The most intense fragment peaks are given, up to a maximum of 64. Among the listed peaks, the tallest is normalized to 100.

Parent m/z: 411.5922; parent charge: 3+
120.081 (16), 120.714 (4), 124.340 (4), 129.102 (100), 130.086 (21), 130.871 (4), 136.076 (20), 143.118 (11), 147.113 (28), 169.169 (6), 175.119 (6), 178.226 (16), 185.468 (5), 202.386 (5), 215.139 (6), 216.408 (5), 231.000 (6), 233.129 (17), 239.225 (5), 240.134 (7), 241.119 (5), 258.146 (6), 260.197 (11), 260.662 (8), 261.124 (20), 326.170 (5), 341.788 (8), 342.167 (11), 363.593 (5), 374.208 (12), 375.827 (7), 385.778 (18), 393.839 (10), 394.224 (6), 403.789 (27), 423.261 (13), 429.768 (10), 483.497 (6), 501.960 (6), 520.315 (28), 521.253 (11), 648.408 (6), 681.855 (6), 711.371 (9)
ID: KETLLKPYLK (99%)
Mods: none; Error: +0.6 ppm; Intensity explained: 51%; Bonds covered: 6 of 9; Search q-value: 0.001; Protein's organism: Plasmodium berghei; Residues the ladder does not order: K1-E2, T3-L5
Identified fragments: 129.10 [y1-H2O], 130.09 [y1-NH3], 136.08 [Imm-Y], 147.11 [y1], 240.13 [b2-H2O], 241.12 [b2-NH3], 258.15 [b2], 260.20 [y2], 260.66 [y4++], 342.17 [b3-NH3], 374.21 [int. PYL], 423.26 [y3], 520.32 [y4], 648.41 [y5]

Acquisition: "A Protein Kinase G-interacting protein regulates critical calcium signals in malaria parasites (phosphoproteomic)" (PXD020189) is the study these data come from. Biological source: Plasmodium berghei ANKA. Conditions of this sample: strain: ANKA. Digestion: trypsin. Acquisition was done on Orbitrap Fusion Lumos.